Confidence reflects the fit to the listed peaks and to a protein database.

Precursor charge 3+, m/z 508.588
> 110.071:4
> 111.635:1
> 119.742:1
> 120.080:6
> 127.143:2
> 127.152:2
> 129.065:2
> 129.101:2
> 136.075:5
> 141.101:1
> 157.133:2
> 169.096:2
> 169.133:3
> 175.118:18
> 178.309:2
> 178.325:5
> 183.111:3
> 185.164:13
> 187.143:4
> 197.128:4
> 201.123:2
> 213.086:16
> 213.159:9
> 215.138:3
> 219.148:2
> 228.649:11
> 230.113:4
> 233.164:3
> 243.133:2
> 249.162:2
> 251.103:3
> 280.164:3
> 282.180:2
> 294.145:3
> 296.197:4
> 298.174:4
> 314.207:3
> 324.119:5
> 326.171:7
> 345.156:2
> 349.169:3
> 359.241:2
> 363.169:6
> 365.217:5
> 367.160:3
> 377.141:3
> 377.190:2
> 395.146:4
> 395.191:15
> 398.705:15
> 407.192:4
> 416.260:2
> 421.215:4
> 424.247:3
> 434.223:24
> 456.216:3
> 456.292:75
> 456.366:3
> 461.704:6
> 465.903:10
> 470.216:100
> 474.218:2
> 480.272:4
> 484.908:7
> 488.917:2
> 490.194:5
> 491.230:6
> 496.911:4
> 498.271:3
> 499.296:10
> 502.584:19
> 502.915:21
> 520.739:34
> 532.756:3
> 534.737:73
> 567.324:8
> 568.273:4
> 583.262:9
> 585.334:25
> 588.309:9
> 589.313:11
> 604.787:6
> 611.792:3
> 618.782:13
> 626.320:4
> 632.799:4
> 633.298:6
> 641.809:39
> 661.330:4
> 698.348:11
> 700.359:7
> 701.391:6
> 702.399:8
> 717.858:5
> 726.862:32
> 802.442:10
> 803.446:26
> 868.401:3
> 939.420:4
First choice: AGIFAVQVDEPAIR with a calcium ion in place of two protons (+37.947 Da) (unlocalised)
Confidence: 0.90
Annotated peaks: {"y1": 175.118, "y3": 359.241, "y4": 456.292, "y4^2": 228.649, "y5": 585.334, "y9^2": 532.756, "y10^2": 568.273, "y11^2": 641.809, "y12^2": 698.348, "y12^3": 465.903, "y13^2": 726.862, "y13^3": 484.908, "b2": 129.065, "b9": 939.420, "y5-H2O": 567.324, "y8-H2O^2": 474.218, "y11-H2O^2": 632.799, "y11-NH3^2": 633.298, "y13-H2O^2": 717.858, "p-H2O^3": 502.584, "p-NH3^3": 502.915, "int PAI": 282.180, "immonium F": 120.080}

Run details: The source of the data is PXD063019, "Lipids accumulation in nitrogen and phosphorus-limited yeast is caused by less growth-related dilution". Organisms in this study: Yarrowia lipolytica and Rhodotorula toruloides. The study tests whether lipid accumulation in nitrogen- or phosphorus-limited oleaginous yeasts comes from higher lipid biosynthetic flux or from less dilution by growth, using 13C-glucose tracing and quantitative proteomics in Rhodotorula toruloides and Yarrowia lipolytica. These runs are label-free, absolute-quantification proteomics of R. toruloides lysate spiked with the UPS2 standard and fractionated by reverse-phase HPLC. Sample details: strain: IFO0880; material: cells; method: label-free data-dependent acquisition, Orbitrap Fusion Lumos. The protease used was trypsin. MS/MS fragmentation: HCD.